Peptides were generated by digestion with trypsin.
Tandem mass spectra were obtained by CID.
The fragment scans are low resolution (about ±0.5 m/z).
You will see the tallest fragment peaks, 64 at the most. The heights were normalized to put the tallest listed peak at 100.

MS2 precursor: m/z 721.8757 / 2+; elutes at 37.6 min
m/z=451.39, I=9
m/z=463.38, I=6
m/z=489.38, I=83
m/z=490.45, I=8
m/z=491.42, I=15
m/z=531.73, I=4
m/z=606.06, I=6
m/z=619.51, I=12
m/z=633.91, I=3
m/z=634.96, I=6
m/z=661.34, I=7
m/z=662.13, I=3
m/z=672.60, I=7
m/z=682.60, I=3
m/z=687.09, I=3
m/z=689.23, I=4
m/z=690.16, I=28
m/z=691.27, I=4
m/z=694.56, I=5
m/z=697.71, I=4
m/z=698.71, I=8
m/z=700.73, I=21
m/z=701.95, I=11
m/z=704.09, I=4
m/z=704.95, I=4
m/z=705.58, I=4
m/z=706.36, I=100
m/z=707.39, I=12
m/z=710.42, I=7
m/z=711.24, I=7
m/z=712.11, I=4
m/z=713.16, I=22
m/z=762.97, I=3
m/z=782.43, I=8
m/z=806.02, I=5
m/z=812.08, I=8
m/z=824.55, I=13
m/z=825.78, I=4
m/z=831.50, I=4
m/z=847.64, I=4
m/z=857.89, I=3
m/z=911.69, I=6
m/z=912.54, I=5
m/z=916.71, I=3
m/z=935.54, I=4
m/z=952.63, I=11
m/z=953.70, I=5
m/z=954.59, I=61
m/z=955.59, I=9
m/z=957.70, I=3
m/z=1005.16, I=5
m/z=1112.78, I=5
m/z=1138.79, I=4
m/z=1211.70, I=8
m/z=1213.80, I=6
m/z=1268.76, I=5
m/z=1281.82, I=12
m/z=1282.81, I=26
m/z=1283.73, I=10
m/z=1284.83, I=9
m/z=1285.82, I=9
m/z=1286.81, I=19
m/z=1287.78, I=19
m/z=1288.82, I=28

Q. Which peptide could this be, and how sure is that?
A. [TMTpro]-WQYGDSAVGR
Match probability: 99%

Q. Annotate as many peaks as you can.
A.
mz,ion
489.38,y5
824.55,y8
952.63,y9
491.42,b1
619.51,b2
782.43,b3
954.59,b5
1112.78,b7
1211.70,b8
1268.76,b9
935.54,y9-NH3
463.38,a1
713.16,prec-H2O(2+)
490.45,y5 iso1
953.70,y9 iso1
955.59,b5 iso1

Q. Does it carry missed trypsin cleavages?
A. Missed cleavages: none.

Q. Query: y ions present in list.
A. y5, y8 and y9.